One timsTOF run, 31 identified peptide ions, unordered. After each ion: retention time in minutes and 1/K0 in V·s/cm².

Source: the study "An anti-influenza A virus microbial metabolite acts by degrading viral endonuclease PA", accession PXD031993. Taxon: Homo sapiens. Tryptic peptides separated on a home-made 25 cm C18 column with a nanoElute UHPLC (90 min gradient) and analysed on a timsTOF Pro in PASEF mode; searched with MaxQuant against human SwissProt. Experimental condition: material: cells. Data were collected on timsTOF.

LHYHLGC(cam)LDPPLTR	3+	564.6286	42.9	0.844
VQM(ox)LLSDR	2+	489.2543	20.8	0.837
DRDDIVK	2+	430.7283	8.4	0.804
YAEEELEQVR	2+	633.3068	28.4	0.937
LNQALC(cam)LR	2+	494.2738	29.3	0.857
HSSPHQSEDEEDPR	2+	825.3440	6.6	1.032
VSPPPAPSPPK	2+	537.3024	21.9	0.869
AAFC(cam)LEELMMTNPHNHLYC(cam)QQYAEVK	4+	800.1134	67.8	1.006
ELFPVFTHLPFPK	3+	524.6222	81.7	0.842
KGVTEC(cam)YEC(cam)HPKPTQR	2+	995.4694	7.7	1.153
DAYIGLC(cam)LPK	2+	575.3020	59.3	0.930
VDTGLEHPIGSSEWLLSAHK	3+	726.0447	53.3	0.990
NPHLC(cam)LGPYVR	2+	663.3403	39.8	0.992
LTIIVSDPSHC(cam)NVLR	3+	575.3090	49.1	0.847
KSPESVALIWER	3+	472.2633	48.5	0.774
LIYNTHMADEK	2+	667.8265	21.4	0.985
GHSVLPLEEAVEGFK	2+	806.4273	63.8	1.085
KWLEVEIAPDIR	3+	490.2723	59.3	0.793
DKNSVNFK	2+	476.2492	9.2	0.832
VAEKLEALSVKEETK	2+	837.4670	24.1	1.156
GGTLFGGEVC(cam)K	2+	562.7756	33.9	0.890
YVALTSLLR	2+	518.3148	64.9	0.877
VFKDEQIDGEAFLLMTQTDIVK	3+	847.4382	80.1	0.993
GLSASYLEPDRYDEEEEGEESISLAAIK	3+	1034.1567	65.7	1.076
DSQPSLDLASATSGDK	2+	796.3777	38.1	1.036
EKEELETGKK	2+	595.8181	6.6	0.894
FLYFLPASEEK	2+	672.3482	67.7	0.969
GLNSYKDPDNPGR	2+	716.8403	11.8	1.009
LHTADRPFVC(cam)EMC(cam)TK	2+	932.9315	26.3	1.162
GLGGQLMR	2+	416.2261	26.8	0.772
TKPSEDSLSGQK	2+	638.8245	7.5	0.950